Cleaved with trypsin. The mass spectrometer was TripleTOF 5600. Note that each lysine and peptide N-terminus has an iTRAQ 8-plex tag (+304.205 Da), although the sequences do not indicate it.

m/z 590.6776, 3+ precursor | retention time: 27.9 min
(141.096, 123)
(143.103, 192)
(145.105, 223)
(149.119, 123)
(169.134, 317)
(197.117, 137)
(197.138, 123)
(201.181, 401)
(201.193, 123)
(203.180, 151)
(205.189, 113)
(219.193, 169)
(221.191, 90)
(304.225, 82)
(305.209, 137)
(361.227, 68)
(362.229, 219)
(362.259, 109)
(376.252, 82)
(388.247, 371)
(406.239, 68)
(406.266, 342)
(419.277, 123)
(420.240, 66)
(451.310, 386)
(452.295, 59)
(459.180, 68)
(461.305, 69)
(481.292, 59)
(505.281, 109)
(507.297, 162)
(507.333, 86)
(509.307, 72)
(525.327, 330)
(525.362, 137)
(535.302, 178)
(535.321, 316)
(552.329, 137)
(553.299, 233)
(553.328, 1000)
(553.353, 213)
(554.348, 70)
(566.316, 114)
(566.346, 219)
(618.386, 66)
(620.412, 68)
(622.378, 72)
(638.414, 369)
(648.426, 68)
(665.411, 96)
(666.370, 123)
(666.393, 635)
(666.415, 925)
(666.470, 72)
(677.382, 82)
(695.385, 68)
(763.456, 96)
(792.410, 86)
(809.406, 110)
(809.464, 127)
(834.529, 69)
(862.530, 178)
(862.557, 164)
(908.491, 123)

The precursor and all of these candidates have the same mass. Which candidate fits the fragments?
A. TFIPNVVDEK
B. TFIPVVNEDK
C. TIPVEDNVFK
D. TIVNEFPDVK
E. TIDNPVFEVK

B. Matched b and y fragment ions: 6 for A, 10 for B, 2 for C, 3 for D and 2 for E.

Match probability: 99%
Fragment assignments: 553.328 b2, 666.415 b3, 451.310 y1, 638.414 a3, 406.266 b1, 525.327 a2, 535.321 b2-H2O, 566.346 y2, 862.530 b5, 305.209 tag ion, 908.491 y5, 809.406 y4, 763.456 b4, 792.410 y4-NH3, 677.382 y3-H2O, 834.529 a5, 648.426 b3-H2O, 695.385 y3